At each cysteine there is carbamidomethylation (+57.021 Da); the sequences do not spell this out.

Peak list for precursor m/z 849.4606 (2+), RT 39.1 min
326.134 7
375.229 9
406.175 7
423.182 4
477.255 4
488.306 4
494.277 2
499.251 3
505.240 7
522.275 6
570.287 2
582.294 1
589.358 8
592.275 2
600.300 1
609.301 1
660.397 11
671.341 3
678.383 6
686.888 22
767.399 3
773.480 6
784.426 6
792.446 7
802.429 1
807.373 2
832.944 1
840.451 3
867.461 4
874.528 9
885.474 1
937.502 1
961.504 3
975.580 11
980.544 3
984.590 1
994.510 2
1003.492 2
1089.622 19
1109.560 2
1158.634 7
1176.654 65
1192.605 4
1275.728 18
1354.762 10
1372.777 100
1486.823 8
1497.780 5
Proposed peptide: GGPNPVSNTTLATILDK
Assignment confidence: secure
Other candidates: none
Mods: none | Formula: C73H124N20O26 | Calculated mass: 1696.8996 Da | Error: +4.2 ppm | Explained intensity: 87% | Bonds covered: 13 of 16 | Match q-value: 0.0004 | Precursor neutral mass: 1696.907 Da
Fragment annotation: 375.229: y3 | 406.175: b5-NH3 | 488.306: y4 | 494.277: a6 | 499.251: internal-PVSNT | 505.240: b6-NH3 | 522.275: b6 | 589.358: y5 | 592.275: b7-NH3 | 600.300: internal-PVSNTT | 609.301: b7 | 660.397: y6 | 678.383: y13-NH3 2+ | 686.888: y13 2+ | 773.480: y7 | 792.446: y15 2+ | 807.373: b9-NH3 | 840.451: p-H2O 2+ | 874.528: y8 | 975.580: y9 | 1089.622: y10 | 1109.560: b12 | 1158.634: y11-H2O | 1176.654: y11 | 1192.605: b13-H2O | 1275.728: y12 | 1354.762: y13-H2O | 1372.777: y13 | 1486.823: y14

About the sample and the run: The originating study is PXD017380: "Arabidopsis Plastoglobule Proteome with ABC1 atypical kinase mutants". The sample was taken from Arabidopsis thaliana. Experimental condition: strain: Col-0; time: 2.5 weeks growth; medium: soil, 16 hour photoperiod. Cleavage enzyme: trypsin. The peptides were measured on Q Exactive.